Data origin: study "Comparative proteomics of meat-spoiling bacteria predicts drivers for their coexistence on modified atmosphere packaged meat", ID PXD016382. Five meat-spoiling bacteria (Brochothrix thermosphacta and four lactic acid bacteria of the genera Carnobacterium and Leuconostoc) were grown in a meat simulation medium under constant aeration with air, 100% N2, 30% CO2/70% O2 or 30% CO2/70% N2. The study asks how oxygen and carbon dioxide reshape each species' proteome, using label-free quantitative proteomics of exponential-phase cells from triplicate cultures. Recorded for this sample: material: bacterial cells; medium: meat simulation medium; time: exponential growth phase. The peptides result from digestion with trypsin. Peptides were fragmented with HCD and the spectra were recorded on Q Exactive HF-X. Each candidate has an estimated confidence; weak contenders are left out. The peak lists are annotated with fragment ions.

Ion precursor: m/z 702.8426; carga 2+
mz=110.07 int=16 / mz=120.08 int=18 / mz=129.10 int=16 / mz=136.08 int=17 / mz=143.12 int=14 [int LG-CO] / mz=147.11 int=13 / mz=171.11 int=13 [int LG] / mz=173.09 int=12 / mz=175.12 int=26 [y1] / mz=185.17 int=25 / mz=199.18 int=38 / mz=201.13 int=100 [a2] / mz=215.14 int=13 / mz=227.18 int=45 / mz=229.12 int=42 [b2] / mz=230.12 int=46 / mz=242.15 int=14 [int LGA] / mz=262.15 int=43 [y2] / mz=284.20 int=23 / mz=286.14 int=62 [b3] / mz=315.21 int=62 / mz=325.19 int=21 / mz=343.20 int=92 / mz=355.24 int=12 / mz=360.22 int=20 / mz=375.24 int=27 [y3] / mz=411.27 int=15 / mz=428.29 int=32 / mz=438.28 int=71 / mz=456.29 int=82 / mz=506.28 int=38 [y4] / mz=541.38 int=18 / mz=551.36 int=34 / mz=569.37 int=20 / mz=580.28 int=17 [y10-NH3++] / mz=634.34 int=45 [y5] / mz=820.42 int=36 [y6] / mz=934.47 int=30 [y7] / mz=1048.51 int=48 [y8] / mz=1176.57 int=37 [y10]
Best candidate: DLGANNWQMISR - 45% or DLGANNWQMLSR - 45%
The sequence fits with Ile and with Leu.